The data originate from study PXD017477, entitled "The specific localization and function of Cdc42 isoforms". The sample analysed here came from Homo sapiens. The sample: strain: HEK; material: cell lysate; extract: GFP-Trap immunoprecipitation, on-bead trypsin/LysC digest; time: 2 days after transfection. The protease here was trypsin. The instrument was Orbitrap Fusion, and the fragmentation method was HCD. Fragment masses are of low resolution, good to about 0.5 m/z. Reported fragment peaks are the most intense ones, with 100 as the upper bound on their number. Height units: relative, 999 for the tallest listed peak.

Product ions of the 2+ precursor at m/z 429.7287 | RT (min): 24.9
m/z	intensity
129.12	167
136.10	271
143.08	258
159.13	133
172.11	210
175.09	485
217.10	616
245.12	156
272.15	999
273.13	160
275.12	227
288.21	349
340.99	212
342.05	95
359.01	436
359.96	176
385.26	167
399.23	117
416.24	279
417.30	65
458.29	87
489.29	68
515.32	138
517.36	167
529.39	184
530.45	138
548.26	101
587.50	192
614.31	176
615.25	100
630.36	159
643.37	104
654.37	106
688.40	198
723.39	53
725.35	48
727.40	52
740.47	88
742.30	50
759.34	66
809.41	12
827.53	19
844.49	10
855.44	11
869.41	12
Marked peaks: 175.09 y1; 272.15 y2; 359.01 y3; 517.36 y5; 614.31 y6; 727.40 y7; 245.12 b2; 217.10 a2
Proposed sequence: MLPSASPR (prob. 0.55) / MIINDPR (prob. 0.40)
More than one sequence is compatible with the scan.